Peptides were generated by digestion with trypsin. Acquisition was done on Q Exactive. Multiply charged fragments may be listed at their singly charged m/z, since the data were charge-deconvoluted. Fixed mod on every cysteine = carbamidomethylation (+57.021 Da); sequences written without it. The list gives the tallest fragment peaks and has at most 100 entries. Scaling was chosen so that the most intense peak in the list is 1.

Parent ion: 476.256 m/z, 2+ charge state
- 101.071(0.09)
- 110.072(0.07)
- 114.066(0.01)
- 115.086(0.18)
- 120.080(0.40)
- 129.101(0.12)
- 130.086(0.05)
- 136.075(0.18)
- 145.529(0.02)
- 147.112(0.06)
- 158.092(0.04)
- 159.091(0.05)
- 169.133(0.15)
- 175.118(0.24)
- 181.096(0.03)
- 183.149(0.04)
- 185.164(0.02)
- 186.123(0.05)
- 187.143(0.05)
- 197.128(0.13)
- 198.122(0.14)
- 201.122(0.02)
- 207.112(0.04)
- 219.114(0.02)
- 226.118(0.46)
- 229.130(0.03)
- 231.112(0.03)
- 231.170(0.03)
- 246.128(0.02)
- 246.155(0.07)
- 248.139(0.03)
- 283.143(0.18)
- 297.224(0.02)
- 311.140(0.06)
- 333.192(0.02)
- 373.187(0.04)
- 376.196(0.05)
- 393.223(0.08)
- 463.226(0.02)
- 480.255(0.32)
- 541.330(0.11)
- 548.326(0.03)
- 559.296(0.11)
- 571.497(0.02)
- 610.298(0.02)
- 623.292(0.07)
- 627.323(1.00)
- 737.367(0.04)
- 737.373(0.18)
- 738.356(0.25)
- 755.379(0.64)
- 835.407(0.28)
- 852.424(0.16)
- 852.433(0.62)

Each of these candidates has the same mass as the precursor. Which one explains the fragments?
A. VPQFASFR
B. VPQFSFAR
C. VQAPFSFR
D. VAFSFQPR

Option B, VPQFSFAR.

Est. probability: 99%
Ions assigned: 101.071 = immonium Q, 120.080 = immonium F, 158.092 = y1-17, 169.133 = a2, 175.118 = y1, 197.128 = b2, 198.122 = int. PQ-28, 219.114 = int. FA, 226.118 = int. PQ, 229.130 = y2-17, 246.155 = y2, 373.187 = int. PQF, 376.196 = y3-17, 393.223 = y3, 463.226 = y4-17, 480.255 = y4, 610.298 = y5-17, 627.323 = y5, 737.373 = y6-18, 738.356 = y6-17, 755.379 = y6, 835.407 = y7-17, 852.433 = y7